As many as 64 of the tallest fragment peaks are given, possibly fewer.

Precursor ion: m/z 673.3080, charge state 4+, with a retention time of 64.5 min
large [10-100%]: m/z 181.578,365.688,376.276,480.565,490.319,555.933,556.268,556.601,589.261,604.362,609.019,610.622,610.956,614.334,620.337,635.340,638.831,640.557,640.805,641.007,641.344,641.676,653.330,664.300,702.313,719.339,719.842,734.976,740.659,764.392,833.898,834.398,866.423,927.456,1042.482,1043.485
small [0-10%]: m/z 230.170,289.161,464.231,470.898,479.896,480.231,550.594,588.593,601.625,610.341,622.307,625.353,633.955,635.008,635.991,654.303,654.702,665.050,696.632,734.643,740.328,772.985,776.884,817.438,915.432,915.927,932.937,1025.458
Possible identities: {"[TMT6plex]-NRDDIC[Carbamidomethyl]LS[Phospho]DHIDYC[Carbamidomethyl]NNK[TMT6plex]": 0.99}
Formula: C102[13C]8H175N30[15N]2O40PS2; Calculated mass: 2689.2031 Da; Error: -0.1 ppm; Backbone bonds with an ion: 7 of 16; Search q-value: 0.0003; Protein match: Regulator of chromosome condensation-PP1-interacting protein (PF3D7_0919900, Q8I2V4); Neutral mass: 2689.203 Da
Interpreted peaks:
376.276  y1
490.319  y2
604.362  y3
764.392  y4
927.456  y5
464.231  y5++
1042.482  y6
365.688  b4++
588.593  b12+++
1025.458  y6-NH3
719.339  b10-H3PO4++
230.170  intact tag
1043.485  y6 M+1

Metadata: Derived from Plasmodium falciparum 3D7. Recorded for this sample: strain: 3D7 DiCre PP7-HA:loxP; material: schizonts (saponin-lysed parasite pellet); medium: RPMI 1640 with Albumax II in human erythrocytes; extract: SMOAC phosphopeptide enrichment, basic reversed-phase fractionation; tmt channels: vehicle (DMSO) vs rapamycin-induced PP7 disruption, 5 each; fraction: fraction 4. The proteins underwent trypsin digestion. The spectra come from Orbitrap Eclipse, and fragmentation was by CID.